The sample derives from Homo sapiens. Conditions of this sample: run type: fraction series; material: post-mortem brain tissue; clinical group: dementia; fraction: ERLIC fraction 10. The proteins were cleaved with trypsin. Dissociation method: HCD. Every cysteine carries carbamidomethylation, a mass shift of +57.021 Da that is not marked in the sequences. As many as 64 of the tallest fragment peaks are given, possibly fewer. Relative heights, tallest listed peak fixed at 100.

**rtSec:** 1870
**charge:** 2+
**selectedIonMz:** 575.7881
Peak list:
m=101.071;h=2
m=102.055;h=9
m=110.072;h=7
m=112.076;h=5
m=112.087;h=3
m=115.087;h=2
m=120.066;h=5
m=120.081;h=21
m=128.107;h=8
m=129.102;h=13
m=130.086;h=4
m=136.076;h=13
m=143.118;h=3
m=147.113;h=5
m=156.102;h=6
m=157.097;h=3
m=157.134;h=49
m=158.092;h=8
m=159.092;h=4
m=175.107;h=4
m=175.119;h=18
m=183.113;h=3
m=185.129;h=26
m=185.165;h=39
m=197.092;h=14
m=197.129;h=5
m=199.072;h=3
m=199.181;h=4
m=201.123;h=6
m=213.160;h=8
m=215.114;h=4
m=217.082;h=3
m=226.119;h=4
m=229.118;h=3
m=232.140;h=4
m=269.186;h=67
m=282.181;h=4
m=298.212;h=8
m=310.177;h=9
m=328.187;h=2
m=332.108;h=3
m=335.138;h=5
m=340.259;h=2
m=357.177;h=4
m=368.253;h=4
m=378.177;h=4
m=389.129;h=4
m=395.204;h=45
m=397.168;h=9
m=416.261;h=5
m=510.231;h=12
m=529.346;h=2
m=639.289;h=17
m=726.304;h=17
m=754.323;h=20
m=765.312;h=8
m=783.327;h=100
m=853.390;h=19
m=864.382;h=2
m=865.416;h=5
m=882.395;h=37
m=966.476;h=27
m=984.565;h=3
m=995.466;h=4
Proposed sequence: [Acetyl]-LLVGSEDYGR
Conf.: secure, 99%
Molecular formula: C50H79N13O18
Calculated monoisotopic mass: 1149.5666 Da
Precursor error: -4.3 ppm
Protein: Spectrin alpha chain, non-erythrocytic 1 (SPTAN1, Q13813)
Position in protein: 1785-1794
Species: Homo sapiens
Observed mass: 1149.562 Da
Order not fixed by the main ion series: S5-E6
Fragment matches: 102.055 is Imm-E | 112.087 is Imm-R-NH3 | 128.107 is a1 | 129.102 is internal-VG-CO | 136.076 is Imm-Y | 156.102 is b1 | 157.097 is internal-VG | 158.092 is y1-NH3 | 175.119 is y1 | 185.165 is internal-LV-CO | 199.072 is internal-SE-H2O | 213.160 is internal-LV | 215.114 is y2-NH3 | 217.082 is internal-SE | 232.140 is y2 | 269.186 is b2 | 332.108 is internal-SED | 340.259 is a3 | 368.253 is b3 | 378.177 is y3-NH3 | 389.129 is internal-GSED | 395.204 is y3 | 510.231 is y4 | 726.304 is y6 | 765.312 is y7-H2O | 783.327 is y7 | 864.382 is y8-H2O | 882.395 is y8